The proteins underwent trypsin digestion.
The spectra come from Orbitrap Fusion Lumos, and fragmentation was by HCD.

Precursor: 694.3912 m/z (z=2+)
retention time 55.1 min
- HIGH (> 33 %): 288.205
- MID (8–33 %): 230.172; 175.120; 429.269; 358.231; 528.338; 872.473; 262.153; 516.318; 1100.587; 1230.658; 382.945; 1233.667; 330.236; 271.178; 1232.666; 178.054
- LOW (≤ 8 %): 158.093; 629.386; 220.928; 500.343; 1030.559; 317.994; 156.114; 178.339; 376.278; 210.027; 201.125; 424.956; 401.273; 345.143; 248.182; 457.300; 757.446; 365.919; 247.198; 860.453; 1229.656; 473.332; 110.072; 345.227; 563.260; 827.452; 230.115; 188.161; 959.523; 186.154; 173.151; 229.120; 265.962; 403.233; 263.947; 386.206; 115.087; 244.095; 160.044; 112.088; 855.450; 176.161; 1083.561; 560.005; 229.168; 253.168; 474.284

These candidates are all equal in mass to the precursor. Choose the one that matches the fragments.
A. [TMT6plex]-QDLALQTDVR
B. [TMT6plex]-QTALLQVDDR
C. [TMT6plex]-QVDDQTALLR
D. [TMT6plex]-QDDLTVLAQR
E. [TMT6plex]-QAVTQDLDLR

E, sequence [TMT6plex]-QAVTQDLDLR. Matched b and y ions stand at 3 for A, 3 for B, 6 for C, 3 for D and 14 for E.

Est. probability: 99%
What each peak is: 112.09 = imm R-NH3, 158.09 = y1-NH3, 175.12 = y1, 201.13 = internal-VT, 229.12 = internal-DL, 230.12 = internal-TQ, 230.17 = whole tag, 244.10 = internal-QD, 271.18 = y2-NH3, 288.21 = y2, 330.24 = a1, 345.14 = internal-TQD, 358.23 = b1, 386.21 = y3-NH3, 401.27 = a2, 403.23 = y3, 429.27 = b2, 500.34 = a3, 516.32 = y4, 528.34 = b3, 629.39 = b4, 757.45 = b5, 855.45 = b6-NH3, 860.45 = y7, 872.47 = b6, 959.52 = y8, 1030.56 = y9, 1083.56 = b8-NH3, 1100.59 = b8